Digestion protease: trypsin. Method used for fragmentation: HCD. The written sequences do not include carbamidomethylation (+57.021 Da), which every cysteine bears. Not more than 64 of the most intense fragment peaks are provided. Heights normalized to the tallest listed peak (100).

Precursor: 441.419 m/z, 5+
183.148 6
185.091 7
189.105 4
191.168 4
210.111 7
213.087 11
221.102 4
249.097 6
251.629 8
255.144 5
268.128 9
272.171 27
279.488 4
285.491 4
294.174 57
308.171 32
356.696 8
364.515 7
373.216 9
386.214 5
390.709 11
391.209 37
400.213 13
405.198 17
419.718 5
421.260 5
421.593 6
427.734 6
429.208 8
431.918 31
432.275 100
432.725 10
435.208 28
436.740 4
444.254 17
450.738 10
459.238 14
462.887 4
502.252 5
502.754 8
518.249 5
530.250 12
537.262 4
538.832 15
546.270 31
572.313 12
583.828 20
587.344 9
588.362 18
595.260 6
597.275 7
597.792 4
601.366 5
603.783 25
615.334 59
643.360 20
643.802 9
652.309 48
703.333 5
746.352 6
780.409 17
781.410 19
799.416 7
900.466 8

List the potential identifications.
#1 [Gln->pyro-Glu]-QHRPLPSTPDSSHHAQATPR, probability 99%

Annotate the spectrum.
185.091 -> internal-PS; 213.087 -> internal-PD; 221.102 -> a2; 249.097 -> b2; 251.629 -> b4^2+; 255.144 -> y2-NH3; 272.171 -> y2; 308.171 -> b5^2+; 356.696 -> b6^2+; 364.515 -> y10^3+; 373.216 -> y3; 390.709 -> y7^2+; 391.209 -> b7-H2O^2+; 400.213 -> b7^2+; 405.198 -> b3; 435.208 -> y12^3+; 444.254 -> y4; 450.738 -> b8^2+; 459.238 -> y8^2+; 502.252 -> b4; 502.754 -> y9^2+; 530.250 -> y15^3+; 537.262 -> y10-H2O^2+; 546.270 -> y10^2+; 572.313 -> y5; 587.344 -> a5; 603.783 -> y11^2+; 615.334 -> b5; 643.802 -> b12^2+; 652.309 -> y12^2+; 703.333 -> b13-H2O^2+; 746.352 -> y14^2+; 780.409 -> y7; 781.410 -> b7-H2O; 799.416 -> b7; 900.466 -> b8

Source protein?
Rho guanine nucleotide exchange factor 5 (ARHGEF5, Q12774), residues 787 to 806.

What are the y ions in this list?
y2, y3, y4, y5, y7, y8, y9, y10, y11, y12, y14 and y15.